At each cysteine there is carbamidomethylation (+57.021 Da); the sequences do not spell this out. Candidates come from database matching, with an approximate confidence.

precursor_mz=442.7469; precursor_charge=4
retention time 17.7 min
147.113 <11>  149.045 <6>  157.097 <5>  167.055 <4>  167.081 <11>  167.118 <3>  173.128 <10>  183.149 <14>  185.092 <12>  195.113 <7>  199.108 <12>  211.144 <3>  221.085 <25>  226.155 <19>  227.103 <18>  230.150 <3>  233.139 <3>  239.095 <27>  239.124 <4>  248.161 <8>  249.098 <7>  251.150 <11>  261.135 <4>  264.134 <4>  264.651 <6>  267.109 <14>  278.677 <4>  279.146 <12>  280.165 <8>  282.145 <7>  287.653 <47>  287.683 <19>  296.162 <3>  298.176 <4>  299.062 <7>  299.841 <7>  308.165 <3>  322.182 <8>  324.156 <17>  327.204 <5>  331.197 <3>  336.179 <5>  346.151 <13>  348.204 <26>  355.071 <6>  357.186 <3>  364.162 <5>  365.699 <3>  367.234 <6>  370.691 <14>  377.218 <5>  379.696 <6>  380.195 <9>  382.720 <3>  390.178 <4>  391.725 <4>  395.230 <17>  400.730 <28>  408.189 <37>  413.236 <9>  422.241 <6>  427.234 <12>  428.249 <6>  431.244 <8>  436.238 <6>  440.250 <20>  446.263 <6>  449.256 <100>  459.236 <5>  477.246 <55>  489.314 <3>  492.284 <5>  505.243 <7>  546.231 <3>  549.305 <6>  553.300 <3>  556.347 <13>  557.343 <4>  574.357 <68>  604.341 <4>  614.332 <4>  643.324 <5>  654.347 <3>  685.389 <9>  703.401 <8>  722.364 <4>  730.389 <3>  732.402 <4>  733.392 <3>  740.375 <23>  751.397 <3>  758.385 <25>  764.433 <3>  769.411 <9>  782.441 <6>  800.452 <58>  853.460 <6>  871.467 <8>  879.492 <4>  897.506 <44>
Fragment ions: 147.113 = y1 +K, 248.161 = y2 +T, 574.357 = y5 +PKT, 287.683 = y5++, 703.401 = y6 +E, 800.452 = y7 +P, 400.730 = y7++, 897.506 = y8 +P, 449.256 = y8++, 299.841 = y8+++, 431.244 = y12+++, 211.144 = b2 +PI, 348.204 = b3 +H, 477.246 = b4 +E, 239.124 = b4++, 287.653 = b5++ +P, 336.179 = b6++ +P, 758.385 = b7 +S, 379.696 = b7++, 871.467 = b8 +L, 436.238 = b8++, 230.150 = y2-H2O, 331.197 = y3-H2O, 556.347 = y5-H2O, 278.677 = y5-H2O++, 685.389 = y6-H2O, 782.441 = y7-H2O, 391.725 = y7-H2O++, 879.492 = y8-H2O, 440.250 = y8-H2O++, 459.236 = b4-H2O, 740.375 = b7-H2O, 370.691 = b7-H2O++, 853.460 = b8-H2O, 427.234 = b8-H2O++, 183.149 = a2, 730.389 = a7, 157.097 = internal PS-CO, 167.081 = internal PS-H2O, 167.118 = internal PP-CO, 185.092 = internal PS, 195.113 = internal PP, 199.108 = internal EP-CO, 226.155 = internal PK, 227.103 = internal EP, 249.098 = internal HE-H2O, 251.150 = internal IH, 264.134 = internal PPS-H2O, 267.109 = internal HE, 280.165 = internal PSL-H2O, 282.145 = internal PPS, 298.176 = internal PSL, 324.156 = internal EPP, 327.204 = internal PKT, 346.151 = internal HEP-H2O, 364.162 = internal HEP, 380.195 = internal IHE, 395.230 = internal PPSL, 428.249 = internal PKTT, 492.284 = internal PPSLP, 549.305 = internal PPEPK, 553.300 = internal PEPKT, 654.347 = internal PEPKTT
Top hit: PIHEPPSLPPEPKTTK 0.99
Modifications: none
Formula: C81H130N20O24
Theoretical neutral mass: 1766.9567 Da
Mass error: +1.0 ppm
Explained intensity: 78%
Backbone bonds with an ion: 12 of 15
From protein: Bromodomain-containing protein 4 (BRD4, O60885)
Residues: 302-317
Observed mass: 1766.958 Da
Peptide ends: one end was not made by the enzyme

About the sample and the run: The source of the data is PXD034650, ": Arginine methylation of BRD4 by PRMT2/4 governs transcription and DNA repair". The sample is from Homo sapiens. Conditions of this sample: strain: HEK293T; material: Myc-BRD4 immunoprecipitate gel band; genotype: overexpression of Myc-BRD4. Enzyme used for proteolysis: trypsin. Data were collected with HCD fragmentation on Orbitrap Fusion Lumos.